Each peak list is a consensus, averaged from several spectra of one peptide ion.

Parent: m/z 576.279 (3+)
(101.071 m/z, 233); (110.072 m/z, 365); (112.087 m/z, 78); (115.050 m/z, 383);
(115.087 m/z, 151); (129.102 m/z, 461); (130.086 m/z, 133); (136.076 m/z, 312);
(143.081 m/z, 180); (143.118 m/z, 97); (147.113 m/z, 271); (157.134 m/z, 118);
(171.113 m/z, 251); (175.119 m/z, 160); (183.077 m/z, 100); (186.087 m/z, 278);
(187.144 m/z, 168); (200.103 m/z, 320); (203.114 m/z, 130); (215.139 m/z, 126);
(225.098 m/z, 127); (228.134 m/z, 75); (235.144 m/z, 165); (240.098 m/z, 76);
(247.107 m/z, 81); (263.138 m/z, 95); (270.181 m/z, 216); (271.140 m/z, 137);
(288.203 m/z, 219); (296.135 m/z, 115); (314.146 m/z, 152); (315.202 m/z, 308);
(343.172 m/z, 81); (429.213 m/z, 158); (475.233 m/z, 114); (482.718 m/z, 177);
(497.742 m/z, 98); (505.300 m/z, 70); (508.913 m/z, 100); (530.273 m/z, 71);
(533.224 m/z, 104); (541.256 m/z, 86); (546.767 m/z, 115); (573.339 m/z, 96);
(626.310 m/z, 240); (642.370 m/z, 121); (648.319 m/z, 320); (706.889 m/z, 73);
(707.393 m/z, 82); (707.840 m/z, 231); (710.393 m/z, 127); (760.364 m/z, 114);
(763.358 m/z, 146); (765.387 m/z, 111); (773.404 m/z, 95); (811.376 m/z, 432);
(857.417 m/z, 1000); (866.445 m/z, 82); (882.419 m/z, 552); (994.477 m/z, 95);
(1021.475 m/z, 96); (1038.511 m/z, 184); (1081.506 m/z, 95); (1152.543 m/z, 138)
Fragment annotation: y1 = 147.113, y3 = 315.202, y4 = 475.233, y7 = 760.364, y8 = 857.417, y8^2 = 429.213, y9 = 994.477, y9^2 = 497.742, y10 = 1081.506, y10^2 = 541.256, y11 = 1152.543, y12^2 = 626.310, b2 = 143.081, b3 = 271.140, y1-18 = 129.102, y1-17 = 130.086, y6-18^2 = 343.172, a2 = 115.087, internal-ASH = 296.135, imm. Q = 101.071, imm. H = 110.072, imm. Y = 136.076
Putative peptide: AAQY[Acetyl]VASHPGEVC[Carbamidomethyl]PAK
Estimated confidence: 0.99
Modifications: acetylation on Y4 and carbamidomethylation on C13
Calculated monoisotopic mass: 1725.8145 Da
Explained intensity: 42%
Backbone bonds with an ion: 11 of 15
Organism: Escherichia coli
Residues whose order the peaks leave open: G10-V12, P14-A15

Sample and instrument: The material is from Escherichia coli. Fragmentation was carried out by HCD.